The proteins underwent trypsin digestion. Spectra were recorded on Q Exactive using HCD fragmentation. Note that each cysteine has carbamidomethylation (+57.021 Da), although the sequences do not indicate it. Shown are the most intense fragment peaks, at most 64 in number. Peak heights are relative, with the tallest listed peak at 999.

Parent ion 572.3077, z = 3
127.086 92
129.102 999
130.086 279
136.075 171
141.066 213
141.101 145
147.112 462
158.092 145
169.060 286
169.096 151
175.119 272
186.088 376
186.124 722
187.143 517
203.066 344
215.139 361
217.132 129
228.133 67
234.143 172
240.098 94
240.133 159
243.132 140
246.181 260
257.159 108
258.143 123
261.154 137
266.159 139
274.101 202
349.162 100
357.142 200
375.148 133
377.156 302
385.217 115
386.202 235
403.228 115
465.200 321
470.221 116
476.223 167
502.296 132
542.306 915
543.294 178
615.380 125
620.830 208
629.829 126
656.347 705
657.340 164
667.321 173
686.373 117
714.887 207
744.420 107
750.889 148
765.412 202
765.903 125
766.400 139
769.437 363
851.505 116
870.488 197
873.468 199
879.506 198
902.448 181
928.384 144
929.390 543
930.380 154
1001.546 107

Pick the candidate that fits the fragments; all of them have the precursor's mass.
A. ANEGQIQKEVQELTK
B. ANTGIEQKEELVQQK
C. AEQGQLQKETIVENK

Choose B, ANTGIEQKEELVQQK. The counts of b and y ions that match are 3 for A, 12 for B and 2 for C.

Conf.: 90%
Ion assignments:
129.10: y1-H2O
130.09: y1-NH3
147.11: y1
158.09: a2
169.06: b2-NH3
186.09: b2
257.16: y2-H2O
258.14: y2-NH3
385.22: y3-H2O
386.20: y3-NH3
403.23: y3
502.30: y4
615.38: y5
620.83: y10-H2O^2
629.83: y10^2
686.37: y11^2
714.89: y12^2
744.42: y6
765.41: y13^2
873.47: y7
1001.55: y8
Probable second peptide in the scan: SDATLNPNGVR (2+), giving y1 175.12, b2 203.07, b3 274.10, b4 375.15, y5 542.31, y6 656.35